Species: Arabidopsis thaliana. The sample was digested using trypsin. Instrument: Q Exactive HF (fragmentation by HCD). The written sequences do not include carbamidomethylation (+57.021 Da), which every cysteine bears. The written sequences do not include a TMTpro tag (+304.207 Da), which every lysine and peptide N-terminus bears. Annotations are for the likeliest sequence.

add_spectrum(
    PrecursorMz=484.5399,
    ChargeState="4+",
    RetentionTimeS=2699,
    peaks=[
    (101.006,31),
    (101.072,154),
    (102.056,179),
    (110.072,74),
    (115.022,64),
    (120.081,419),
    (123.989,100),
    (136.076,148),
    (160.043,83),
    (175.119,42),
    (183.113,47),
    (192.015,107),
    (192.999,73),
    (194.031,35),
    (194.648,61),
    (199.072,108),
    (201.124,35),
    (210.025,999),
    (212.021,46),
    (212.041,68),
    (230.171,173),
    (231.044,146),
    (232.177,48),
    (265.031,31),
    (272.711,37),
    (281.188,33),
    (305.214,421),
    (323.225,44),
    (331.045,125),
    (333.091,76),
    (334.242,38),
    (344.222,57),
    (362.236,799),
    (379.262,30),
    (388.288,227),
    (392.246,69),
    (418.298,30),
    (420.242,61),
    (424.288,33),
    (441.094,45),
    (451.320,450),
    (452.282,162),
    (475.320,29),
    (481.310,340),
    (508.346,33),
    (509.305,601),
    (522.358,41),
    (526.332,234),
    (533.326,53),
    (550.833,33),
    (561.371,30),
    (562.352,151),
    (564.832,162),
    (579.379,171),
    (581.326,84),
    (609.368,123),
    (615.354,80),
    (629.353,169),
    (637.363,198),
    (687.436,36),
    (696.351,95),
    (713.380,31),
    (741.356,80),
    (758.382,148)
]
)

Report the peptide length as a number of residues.
Peptide length = 8 residues.

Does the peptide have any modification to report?
No, none to report.

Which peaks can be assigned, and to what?
451.32 is y1; 579.38 is y2; 452.28 is b1; 581.33 is b2; 696.35 is b3; 564.83 is b4²⁺; 629.35 is b5²⁺; 561.37 is y2-H2O; 562.35 is y2-NH3; 424.29 is a1; 101.07 is immonium Q; 102.06 is immonium E; 120.08 is immonium F; 305.21 is tag ion

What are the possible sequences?
FEDKEVQK (confidence 99%)